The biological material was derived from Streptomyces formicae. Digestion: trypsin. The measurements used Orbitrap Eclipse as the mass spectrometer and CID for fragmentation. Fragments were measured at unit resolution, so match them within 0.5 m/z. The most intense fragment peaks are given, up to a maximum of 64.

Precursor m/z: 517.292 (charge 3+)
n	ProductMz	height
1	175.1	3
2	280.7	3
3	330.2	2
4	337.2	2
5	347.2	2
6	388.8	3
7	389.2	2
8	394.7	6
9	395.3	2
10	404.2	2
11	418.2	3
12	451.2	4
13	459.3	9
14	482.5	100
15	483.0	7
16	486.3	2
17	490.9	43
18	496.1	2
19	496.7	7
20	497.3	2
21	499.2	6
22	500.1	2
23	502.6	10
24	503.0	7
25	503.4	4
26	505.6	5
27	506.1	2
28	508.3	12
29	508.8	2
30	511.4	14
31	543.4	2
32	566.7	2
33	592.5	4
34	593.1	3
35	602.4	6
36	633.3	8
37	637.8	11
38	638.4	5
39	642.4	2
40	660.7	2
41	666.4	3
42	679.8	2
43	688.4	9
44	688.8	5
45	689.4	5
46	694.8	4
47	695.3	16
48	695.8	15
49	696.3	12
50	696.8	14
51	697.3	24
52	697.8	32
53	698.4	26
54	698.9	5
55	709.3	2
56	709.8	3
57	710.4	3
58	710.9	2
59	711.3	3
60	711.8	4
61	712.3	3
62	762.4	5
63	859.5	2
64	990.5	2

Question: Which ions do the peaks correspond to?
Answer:
511.4	precursor-H2O+++
637.8	b9++
459.3	b5++
688.4	b10++
633.3	y6
602.4	b8++
762.4	y7
175.1	y1
418.2	y4
642.4	b3-NH3
543.4	b2-NH3
347.2	y3
990.5	y9

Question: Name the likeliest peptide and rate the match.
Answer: [TMTpro]-VRVEENTAATR
Match confidence: confident

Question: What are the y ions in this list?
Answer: y1, y3, y4, y6, y7 and y9.

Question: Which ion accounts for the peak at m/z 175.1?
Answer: Peak m/z 175.1 -> y1: the last residue (R), charge 1+.

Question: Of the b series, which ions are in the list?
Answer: b5, b8, b9 and b10.